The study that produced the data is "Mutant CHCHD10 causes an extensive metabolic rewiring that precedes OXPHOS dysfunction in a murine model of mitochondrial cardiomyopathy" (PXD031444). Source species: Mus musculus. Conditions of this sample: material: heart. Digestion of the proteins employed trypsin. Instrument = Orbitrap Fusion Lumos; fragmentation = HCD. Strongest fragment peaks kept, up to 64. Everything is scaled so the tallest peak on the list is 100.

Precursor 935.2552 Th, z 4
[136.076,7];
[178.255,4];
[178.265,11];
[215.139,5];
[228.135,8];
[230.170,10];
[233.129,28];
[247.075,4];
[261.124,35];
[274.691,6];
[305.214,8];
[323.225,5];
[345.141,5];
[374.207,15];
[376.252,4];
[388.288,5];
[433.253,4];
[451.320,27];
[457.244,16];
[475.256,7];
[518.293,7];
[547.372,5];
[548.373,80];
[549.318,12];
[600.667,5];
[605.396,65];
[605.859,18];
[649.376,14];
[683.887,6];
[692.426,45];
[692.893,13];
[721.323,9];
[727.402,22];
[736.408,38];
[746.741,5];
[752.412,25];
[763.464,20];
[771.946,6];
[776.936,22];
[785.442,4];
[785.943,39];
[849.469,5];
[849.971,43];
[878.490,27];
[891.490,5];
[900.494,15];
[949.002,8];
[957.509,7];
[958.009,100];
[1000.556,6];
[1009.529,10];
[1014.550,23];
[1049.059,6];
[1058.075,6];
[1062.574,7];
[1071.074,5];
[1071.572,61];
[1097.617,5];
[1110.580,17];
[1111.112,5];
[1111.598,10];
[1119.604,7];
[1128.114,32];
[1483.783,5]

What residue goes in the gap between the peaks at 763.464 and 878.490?
Delta = 115.026; match: aspartate (D) (residue mass 115.027).

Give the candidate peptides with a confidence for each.
* (+304.21)-AK(+304.21)C(+57.02)ELSSSVQTDINLPYLTMDASGPK(+304.21), 99%

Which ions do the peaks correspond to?
imm Y 136.076 | internal LT 215.139 | internal VQ 228.135 | internal PY-CO 233.129 | internal MD 247.075 | internal PY 261.124 | y2++ 274.691 | cleaved tag 305.214 | internal QTD 345.141 | internal LPY 374.207 | b1+ 376.252 | y1+ 451.320 | internal PYLT 475.256 | y2+ 548.373 | b4++ 549.318 | y3+ 605.396 | b5++ 605.859 | b6++ 649.376 | b7-H2O++ 683.887 | y4+ 692.426 | b7++ 692.893 | internal PYLTMD 721.323 | b8-H2O++ 727.402 | b8++ 736.408 | y5+ 763.464 | b9-H2O++ 776.936 | b9++ 785.943 | b10++ 849.971 | y6+ 878.490 | b11-H2O++ 891.490 | b11++ 900.494 | b12-H2O++ 949.002 | b12++ 958.009 | y7+ 1009.529 | b13++ 1014.550 | b14-H2O++ 1062.574 | b14++ 1071.572 | y8+ 1110.580 | b15-NH3++ 1119.604 | b15++ 1128.114 | y11+ 1483.783

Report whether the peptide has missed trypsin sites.
The missed-cleavage count is 1, with no cut after K2.

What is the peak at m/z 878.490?
The peak at m/z 878.490 comes from y6+, that is, the last 6 residues (DASGPK), charge 1+.

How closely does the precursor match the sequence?
The theoretical value, m/z 935.2532, yields a relative error of +2.1 ppm.

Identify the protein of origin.
Stress-70 protein, mitochondrial (Hspa9, P38647), residues 315 to 340.